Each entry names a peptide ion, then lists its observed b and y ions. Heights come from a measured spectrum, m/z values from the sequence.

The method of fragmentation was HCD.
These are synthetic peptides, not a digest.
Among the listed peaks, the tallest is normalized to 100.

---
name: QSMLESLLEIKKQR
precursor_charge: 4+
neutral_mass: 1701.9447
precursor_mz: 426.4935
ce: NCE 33
ions:
- [175.119, 13, "y(1)"]
- [216.098, 17, "b(2)"]
- [216.140, 3, "y(3)^2+"]
- [280.187, 9, "y(4)^2+"]
- [303.178, 15, "y(2)"]
- [305.531, 3, "y(7)^3+"]
- [336.729, 29, "y(5)^2+"]
- [343.226, 1, "y(8)^3+"]
- [347.138, 31, "b(3)"]
- [401.251, 27, "y(6)^2+"]
- [415.250, 1, "y(10)^3+"]
- [431.272, 40, "y(3)"]
- [457.793, 100, "y(7)^2+"]
- [460.222, 13, "b(4)"]
- [514.335, 21, "y(8)^2+"]
- [557.851, 45, "y(9)^2+"]
- [559.367, 46, "y(4)"]
- [589.265, 4, "b(5)"]
- [622.372, 8, "y(10)^2+"]
- [672.452, 40, "y(5)"]
- [676.297, 3, "b(6)"]
- [678.914, 2, "y(11)^2+"]
- [801.494, 30, "y(6)"]
- [914.578, 14, "y(7)"]

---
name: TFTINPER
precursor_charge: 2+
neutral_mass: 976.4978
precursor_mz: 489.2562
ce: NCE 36
ions:
- [175.119, 27, "y(1)"]
- [249.123, 23, "b(2)"]
- [304.162, 3, "y(2)"]
- [350.171, 6, "b(3)"]
- [401.214, 30, "y(3)"]
- [515.257, 46, "y(4)"]
- [628.341, 34, "y(5)"]
- [729.389, 100, "y(6)"]
- [876.457, 4, "y(7)"]

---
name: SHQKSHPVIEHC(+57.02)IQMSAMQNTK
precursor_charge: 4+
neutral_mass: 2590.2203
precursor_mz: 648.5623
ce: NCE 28
ions:
- [147.113, 22, "y(1)"]
- [225.098, 37, "b(2)"]
- [353.175, 20, "b(6)^2+"]
- [362.203, 10, "y(3)"]
- [451.236, 11, "b(8)^2+"]
- [480.898, 57, "b(12)^3+"]
- [518.593, 30, "b(13)^3+"]
- [561.279, 100, "b(14)^3+"]
- [621.302, 30, "y(5)"]
- [629.636, 11, "y(16)^3+"]
- [640.828, 22, "b(11)^2+"]
- [675.322, 10, "y(17)^3+"]
- [692.340, 27, "y(6)"]
- [720.844, 25, "b(12)^2+"]
- [777.386, 25, "b(13)^2+"]
- [779.372, 63, "y(7)"]
- [789.717, 19, "y(20)^3+"]
- [841.415, 26, "b(14)^2+"]
- [895.423, 10, "y(15)^2+"]
- [910.412, 62, "y(8)"]
- [943.950, 13, "y(16)^2+"]
- [1038.471, 35, "y(9)"]
- [1051.490, 10, "b(18)^2+"]

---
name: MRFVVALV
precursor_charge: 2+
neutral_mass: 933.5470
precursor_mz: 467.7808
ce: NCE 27
ions:
- [118.086, 25, "y(1)"]
- [231.170, 16, "y(2)"]
- [267.646, 1, "b(4)^2+"]
- [288.149, 1, "b(2)"]
- [302.207, 1, "y(3)"]
- [317.181, 3, "b(5)^2+"]
- [352.699, 6, "b(6)^2+"]
- [409.241, 1, "b(7)^2+"]
- [534.286, 5, "b(4)"]
- [633.354, 21, "b(5)"]
- [704.391, 100, "b(6)"]
- [817.475, 60, "b(7)"]